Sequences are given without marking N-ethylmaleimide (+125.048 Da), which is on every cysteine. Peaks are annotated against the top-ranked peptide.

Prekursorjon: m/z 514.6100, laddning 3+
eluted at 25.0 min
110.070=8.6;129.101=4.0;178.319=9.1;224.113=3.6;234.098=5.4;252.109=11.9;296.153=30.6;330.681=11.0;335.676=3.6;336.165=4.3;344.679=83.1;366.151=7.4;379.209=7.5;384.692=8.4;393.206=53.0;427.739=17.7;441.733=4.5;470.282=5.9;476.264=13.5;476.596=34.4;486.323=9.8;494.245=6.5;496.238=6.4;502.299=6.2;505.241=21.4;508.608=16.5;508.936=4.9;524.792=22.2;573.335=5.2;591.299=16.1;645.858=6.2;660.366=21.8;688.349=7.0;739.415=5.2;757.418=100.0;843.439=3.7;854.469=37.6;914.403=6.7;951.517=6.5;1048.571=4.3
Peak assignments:
* 757.418 = y7
* 344.679 = b7 2+
* 393.206 = b8 2+
* 854.469 = y8
* 476.596 = y13 3+
* 296.153 = b6 2+
* 524.792 = y10 2+
* 660.366 = y6
* 427.739 = y8 2+
* 508.608 = p-H2O 3+
* 591.299 = b6
* 476.264 = y9 2+
* 252.109 = b3
* 110.070 = H immonium
* 384.692 = b8-NH3 2+
* 379.209 = y7 2+
* 366.151 = b4
* 688.349 = b7
* 494.245 = b5
* 951.517 = y9
* 502.299 = y4
* 645.858 = y12 2+
* 234.098 = b3-H2O
* 573.335 = y5
* 739.415 = y7-H2O
* 508.936 = p-NH3 3+
* 441.733 = b9 2+
* 336.165 = b7-NH3 2+
* 1048.571 = y10
* 335.676 = b7-H2O 2+
* 224.113 = a3
Candidates:
1. GGHNKPPPPSALVRD (0.99)
Chemical formula: C67H108N22O20 | Mass error: -1.8 ppm | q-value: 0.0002 | Order not fixed by the main ion series: L12-D15

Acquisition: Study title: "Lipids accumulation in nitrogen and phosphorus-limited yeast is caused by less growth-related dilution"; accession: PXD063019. Species in the dataset: Yarrowia lipolytica and Rhodotorula toruloides. The sample: strain: IFO0880; material: cells; method: label-free data-dependent acquisition, Orbitrap Fusion Lumos. Proteins were digested with trypsin. For these spectra the fragmentation method was HCD.